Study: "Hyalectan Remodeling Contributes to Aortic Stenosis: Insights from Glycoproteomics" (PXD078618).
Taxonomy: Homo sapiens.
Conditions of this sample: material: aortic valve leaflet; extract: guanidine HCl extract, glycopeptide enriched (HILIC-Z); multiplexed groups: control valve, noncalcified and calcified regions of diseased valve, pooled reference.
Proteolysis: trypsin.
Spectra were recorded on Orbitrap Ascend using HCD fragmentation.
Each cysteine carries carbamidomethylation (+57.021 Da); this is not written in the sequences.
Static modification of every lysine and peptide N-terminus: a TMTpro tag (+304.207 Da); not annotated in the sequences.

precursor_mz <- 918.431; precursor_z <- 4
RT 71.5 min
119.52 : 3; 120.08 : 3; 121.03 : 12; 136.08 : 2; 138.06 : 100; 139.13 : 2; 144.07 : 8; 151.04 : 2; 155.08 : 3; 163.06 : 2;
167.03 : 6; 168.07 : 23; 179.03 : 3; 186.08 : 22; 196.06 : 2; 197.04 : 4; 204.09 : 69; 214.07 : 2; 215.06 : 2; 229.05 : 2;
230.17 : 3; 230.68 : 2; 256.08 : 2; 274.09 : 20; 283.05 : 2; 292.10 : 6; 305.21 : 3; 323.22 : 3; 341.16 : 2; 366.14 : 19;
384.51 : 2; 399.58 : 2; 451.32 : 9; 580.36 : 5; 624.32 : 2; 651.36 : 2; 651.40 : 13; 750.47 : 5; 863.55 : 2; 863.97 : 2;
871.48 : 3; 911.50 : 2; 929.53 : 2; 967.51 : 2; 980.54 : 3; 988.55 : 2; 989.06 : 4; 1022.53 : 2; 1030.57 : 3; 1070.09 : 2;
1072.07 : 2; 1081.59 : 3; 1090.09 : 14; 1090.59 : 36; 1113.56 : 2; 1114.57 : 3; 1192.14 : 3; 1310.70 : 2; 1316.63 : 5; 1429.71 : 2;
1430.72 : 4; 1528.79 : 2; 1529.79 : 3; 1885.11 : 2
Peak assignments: 451.32 = y1 +K; 580.36 = y2 +E; 651.40 = y3 +A; 750.47 = y4 +V; 863.55 = y5 +L; 911.50 = b5; 1113.56 = b7 +SD; 138.06 = HexNAc fragment; 144.07 = HexNAc fragment; 168.07 = HexNAc-2H2O; 186.08 = HexNAc-H2O; 204.09 = HexNAc; 274.09 = NeuAc-H2O; 292.10 = NeuAc; 366.14 = HexHexNAc; 988.55 = Y0 2+; 1090.09 = Y1 2+; 120.08 = F immonium; 305.21 = tag ion; 989.06 = Y0 2+ isotope; 1090.59 = Y1 2+ isotope; 1114.57 = b7 isotope
ID: NMTLFSDLVAEK with an N-glycan of about 1695 Da, composition not settled - 90%